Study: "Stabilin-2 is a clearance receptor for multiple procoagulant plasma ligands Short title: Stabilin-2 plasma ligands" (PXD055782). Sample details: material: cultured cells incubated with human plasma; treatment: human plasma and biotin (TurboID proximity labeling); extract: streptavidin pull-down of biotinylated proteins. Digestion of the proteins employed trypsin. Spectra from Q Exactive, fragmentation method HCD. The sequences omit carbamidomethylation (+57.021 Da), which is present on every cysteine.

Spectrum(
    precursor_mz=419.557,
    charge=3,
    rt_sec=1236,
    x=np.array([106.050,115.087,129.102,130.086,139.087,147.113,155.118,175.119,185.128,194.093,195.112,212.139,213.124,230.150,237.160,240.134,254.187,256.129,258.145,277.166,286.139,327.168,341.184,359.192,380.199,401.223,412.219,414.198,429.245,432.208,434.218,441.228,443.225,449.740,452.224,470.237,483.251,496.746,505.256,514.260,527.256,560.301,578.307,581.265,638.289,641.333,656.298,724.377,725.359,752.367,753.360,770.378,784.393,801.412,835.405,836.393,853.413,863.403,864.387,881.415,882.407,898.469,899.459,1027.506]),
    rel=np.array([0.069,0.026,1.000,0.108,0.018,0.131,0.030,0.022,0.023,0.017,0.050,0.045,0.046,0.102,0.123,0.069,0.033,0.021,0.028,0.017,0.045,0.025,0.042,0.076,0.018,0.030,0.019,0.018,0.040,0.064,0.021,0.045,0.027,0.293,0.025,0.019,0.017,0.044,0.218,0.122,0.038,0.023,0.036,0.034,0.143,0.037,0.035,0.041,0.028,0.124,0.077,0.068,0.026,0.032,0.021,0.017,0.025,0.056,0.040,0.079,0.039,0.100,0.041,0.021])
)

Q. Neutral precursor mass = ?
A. With 1.00728 as the proton mass, (m/z − 1.00728) × 3 = 1255.649 Da.

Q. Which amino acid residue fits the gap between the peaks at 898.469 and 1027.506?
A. The interval measures 129.037 and matches glutamate (E), residue mass 129.043.

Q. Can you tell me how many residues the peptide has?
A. 11 residues.

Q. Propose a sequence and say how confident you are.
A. {"TKEPSREGPQK": "99%"}

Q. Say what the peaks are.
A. y1-H2O at 129.102, y1-NH3 at 130.086, y1 at 147.113, b2-H2O at 212.139, b2-NH3 at 213.124, b2 at 230.150, y2-NH3 at 258.145, b3-H2O at 341.184, b3 at 359.192, y4-NH3 at 412.219, y4 at 429.245, b8-H2O++ at 434.218, y8-NH3++ at 441.228, b8++ at 443.225, y8++ at 449.740, internal EPSR at 470.237, y9-H2O++ at 505.256, y9++ at 514.260, internal PSREG at 527.256, y10++ at 578.307, y7-NH3 at 784.393, y7 at 801.412, y8 at 898.469, y9 at 1027.506

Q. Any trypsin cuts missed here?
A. No cut occurred after K2 and R6, so the count is 2.